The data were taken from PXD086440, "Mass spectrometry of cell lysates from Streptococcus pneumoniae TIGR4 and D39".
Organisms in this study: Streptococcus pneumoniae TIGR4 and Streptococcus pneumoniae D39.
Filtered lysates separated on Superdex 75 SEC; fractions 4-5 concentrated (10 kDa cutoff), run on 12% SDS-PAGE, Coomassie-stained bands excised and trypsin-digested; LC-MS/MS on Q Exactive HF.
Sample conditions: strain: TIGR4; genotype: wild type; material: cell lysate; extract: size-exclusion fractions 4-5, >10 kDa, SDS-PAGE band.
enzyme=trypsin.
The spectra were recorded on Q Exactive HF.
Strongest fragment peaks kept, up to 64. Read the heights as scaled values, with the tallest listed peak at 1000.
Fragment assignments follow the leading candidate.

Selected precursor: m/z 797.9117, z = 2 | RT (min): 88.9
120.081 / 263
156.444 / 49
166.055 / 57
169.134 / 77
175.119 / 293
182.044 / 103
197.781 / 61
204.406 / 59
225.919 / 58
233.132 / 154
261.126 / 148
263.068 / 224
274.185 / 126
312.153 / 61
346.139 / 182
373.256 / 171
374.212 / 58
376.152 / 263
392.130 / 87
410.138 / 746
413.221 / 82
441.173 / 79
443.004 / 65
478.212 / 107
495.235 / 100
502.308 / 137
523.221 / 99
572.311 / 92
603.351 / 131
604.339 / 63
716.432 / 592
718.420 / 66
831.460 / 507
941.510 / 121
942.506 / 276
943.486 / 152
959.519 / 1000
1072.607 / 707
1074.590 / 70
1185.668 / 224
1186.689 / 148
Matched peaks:
immonium F	120.08
y1	175.12
internal M[+15.9949]L-CO	233.13
internal M[+15.9949]L	261.13
internal DM[+15.9949]	263.07
y2	274.19
b3-CH4SO	346.14
y3	373.26
internal M[+15.9949]LL	374.21
internal DM[+15.9949]L	376.15
b3-H2O	392.13
b3	410.14
y4	502.31
b4	523.22
b5-CH4SO	572.31
y5	603.35
y6	716.43
y7	831.46
y8-H2O	941.51
y8-NH3	942.51
y8	959.52
y9	1072.61
y10	1185.67
Match: FDM[+15.9949]LLQDLTEVVR
Probability: 0.99
Calculated monoisotopic mass: 1593.8072 Da | Cleavages seen: 10 of 12 | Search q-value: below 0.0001 | Protein: Aspartate--tRNA ligase (aspS, Q97ND6) | Location: 292-304 | Protein's organism: Streptococcus pneumoniae